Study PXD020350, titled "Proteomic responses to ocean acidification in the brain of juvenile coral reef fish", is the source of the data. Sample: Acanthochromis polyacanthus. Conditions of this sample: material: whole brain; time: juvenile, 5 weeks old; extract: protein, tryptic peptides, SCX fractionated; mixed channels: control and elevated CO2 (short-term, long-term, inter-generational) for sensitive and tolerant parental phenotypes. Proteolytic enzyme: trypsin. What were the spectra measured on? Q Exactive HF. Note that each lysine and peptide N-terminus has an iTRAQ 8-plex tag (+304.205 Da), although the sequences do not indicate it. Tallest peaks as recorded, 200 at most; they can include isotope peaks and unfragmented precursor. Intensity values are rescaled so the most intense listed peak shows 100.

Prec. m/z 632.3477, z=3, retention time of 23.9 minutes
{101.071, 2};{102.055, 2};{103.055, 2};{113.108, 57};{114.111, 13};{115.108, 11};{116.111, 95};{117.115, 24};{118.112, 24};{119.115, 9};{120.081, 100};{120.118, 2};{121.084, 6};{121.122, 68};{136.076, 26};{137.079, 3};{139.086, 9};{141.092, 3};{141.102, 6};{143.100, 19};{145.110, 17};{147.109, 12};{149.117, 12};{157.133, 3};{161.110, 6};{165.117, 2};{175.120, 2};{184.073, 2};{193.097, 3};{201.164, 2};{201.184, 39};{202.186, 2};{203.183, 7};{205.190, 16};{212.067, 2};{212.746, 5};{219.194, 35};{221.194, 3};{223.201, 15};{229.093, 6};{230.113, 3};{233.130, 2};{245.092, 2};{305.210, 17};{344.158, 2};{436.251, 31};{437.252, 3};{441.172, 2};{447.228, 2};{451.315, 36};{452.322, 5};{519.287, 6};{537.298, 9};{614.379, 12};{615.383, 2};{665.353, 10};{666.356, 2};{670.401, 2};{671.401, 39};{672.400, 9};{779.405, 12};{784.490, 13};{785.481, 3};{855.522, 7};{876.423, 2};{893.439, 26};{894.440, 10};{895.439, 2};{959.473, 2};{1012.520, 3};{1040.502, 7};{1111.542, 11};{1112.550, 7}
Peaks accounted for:
immonium Q	101.071
reporter ion	113.108
reporter ion	114.111
reporter ion	115.108
reporter ion	116.111
reporter ion	117.115
reporter ion	118.112
reporter ion	119.115
reporter ion	120.118
reporter ion	121.122
immonium Y	136.076
immonium Y iso1	137.079
int. NN	229.093
int. TQ	230.113
intact tag	305.210
int. TQN	344.158
b1	436.251
b1 iso1	437.252
y1	451.315
y1 iso1	452.322
b2-H2O	519.287
b2	537.298
y2	614.379
y2 iso1	615.383
b3	665.353
b3 iso1	666.356
y3	671.401
y3 iso1	672.400
b4	779.405
y4	784.490
y5	855.522
b5-NH3	876.423
b5	893.439
b5 iso1	894.440
b5 iso2	895.439
a6	1012.520
b6	1040.502
b7	1111.542
b7 iso1	1112.550
Proposed sequence: MTQNNFAIGYK (prob. 99%)
Formula: C71[13C]14H135N21[15N]2O23S | Bonds covered: 10 of 10 | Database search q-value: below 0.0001 | Protein: Non-selective voltage-gated ion channel VDAC2 (A0A3Q1EJC2) | Location: 164-174 | Species: Acanthochromis polyacanthus